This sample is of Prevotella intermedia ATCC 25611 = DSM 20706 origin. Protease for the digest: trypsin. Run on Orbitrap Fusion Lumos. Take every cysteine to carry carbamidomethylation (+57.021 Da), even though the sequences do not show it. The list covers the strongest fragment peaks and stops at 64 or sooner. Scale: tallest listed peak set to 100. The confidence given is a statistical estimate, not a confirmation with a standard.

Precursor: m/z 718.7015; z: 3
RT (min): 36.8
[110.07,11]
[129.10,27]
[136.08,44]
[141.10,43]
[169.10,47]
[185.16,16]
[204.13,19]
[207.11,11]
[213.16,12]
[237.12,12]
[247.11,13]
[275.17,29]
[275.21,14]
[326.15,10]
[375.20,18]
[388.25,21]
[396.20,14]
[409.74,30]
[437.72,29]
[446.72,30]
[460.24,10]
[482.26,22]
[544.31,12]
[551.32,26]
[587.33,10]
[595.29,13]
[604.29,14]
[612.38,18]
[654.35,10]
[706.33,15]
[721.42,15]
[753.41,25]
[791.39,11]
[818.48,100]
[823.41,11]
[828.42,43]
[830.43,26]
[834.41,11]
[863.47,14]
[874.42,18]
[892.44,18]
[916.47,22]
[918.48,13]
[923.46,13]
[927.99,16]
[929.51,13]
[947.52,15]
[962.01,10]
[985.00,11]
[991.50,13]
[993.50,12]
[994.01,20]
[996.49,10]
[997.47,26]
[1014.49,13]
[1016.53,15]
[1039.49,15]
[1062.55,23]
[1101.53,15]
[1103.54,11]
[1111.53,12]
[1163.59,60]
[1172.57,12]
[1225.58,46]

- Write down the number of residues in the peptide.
  Its length is 21 residues.

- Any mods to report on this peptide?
  Yes. Modification(s): oxidation on M8.

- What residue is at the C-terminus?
  K = lysine.

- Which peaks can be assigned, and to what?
  818.48 y8+, 1163.59 y11+, 169.10 b2+, 136.08 imm(Y), 141.10 a2+, 446.72 b9++, 409.74 y8++, 437.72 b9-H2O++, 275.17 y3+, 129.10 y1-H2O+, 551.32 y5+, 1062.55 y10+, 388.25 y4+, 994.01 y19++ M+1, 204.13 y2+, 892.44 b9+, 874.42 b9-H2O+, 947.52 y9+, 721.42 y7+, 604.29 b12++, 396.20 b8++, 929.51 y9-H2O+, 595.29 b12-H2O++, 991.50 b10+, 993.50 y19++, 544.31 internal-PGIYL, 791.39 b8+, 110.07 imm(H), 587.33 b6+

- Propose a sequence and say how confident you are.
  PAPLHAGM[Oxidation]TVTDEPGIYLAGK (confidence 98%)

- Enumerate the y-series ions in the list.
  y2, y3, y4, y5, y7, y8, y9, y10, y11 and y19.

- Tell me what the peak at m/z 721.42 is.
  m/z 721.42 = y7+; the last 7 residues (GIYLAGK), charge 1+.

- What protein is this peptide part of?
  Peptidase M24 (CTM50_10140, A0A2D3NER1), residues 494 to 514; the same sequence is also encoded elsewhere (other genes: 13).

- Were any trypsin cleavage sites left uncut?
  It has none.